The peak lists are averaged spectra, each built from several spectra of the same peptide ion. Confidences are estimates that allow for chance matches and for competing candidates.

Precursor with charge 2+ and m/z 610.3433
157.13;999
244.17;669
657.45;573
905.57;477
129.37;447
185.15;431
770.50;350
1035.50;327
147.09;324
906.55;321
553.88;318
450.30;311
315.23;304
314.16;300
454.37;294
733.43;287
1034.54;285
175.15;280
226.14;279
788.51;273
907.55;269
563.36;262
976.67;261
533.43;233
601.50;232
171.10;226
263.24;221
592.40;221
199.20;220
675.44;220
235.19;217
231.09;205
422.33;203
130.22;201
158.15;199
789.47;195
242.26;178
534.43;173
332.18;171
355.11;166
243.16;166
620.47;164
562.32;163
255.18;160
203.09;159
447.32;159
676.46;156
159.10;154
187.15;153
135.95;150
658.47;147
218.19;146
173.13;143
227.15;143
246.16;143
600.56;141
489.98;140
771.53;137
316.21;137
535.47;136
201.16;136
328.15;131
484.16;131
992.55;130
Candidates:
1. LGAAHLGLGDAPK (very strong, 99%)
Mods: none
Elemental formula: C54H90N16O16
Monoisotopic mass: 1218.6721 Da
Bond coverage: 11 of 12
Stretches of unproven order: G9-D10
Fragment annotation:
y1 147.09
y2 244.17
y3 315.23
y7 657.45
y8 770.50
y9 907.55
y9 2+ 454.37
y10 2+ 489.98
y12 2+ 553.88
b2 171.10
b3 242.26
b5 450.30
b6 563.36
b7 620.47
b8 733.43
b10 905.57
b11 976.67
a5 422.33
a7 592.40
precursor-H2O 2+ 601.50
y7 isotope 658.47
y8 isotope 771.53
b10 isotope 906.55

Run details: Species of origin: Zea mays. Peptide fragmentation: HCD. Fragment tolerance: 0.5 m/z.